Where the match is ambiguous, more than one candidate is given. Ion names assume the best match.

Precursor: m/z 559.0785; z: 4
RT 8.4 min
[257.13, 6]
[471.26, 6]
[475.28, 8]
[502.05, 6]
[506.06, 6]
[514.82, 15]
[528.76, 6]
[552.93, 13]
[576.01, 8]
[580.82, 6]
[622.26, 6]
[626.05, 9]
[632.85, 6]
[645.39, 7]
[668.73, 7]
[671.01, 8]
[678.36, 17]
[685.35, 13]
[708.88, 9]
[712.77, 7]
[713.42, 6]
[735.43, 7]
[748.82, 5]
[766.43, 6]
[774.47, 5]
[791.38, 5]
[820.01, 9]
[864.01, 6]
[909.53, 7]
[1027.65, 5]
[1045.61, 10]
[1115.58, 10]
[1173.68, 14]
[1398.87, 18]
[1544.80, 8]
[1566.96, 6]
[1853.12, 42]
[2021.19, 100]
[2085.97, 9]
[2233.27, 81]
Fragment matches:
- 475.28: y4
- 645.39: y6 +AV
- 1045.61: y10
- 1173.68: y11 +K
- 1398.87: y13 +PK
- 735.43: y14 2+ +A
- 1566.96: y15 +P
- 1853.12: y18 +KSA
- 2021.19: y20 +PA
- 506.06: y20 4+
- 712.77: y21 3+ +D
- 1027.65: y10-H2O
- 514.82: y10-NH3 2+
- 2233.27: prec
Call: PDPAKSAPAPKKGSKKAVTKVQ
Assignment confidence: high, 90%
Next best: none close
Theoretical neutral mass: 2232.2954 Da
Precursor error: -4.7 ppm
Bonds covered: 10 of 21
Order not shown by the fragments: P3-A4, K5-A7, P10-K11, G13-K16, A17-V18, T19-Q22

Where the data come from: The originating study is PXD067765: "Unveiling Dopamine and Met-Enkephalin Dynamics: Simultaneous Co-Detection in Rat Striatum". Organism of origin: Rattus norvegicus. Experimental condition: material: striatal slice releasate; extract: C18 microbead capture. The peptides were analyzed without enzymatic digestion. The mass spectrometer was timsTOF Pro 2.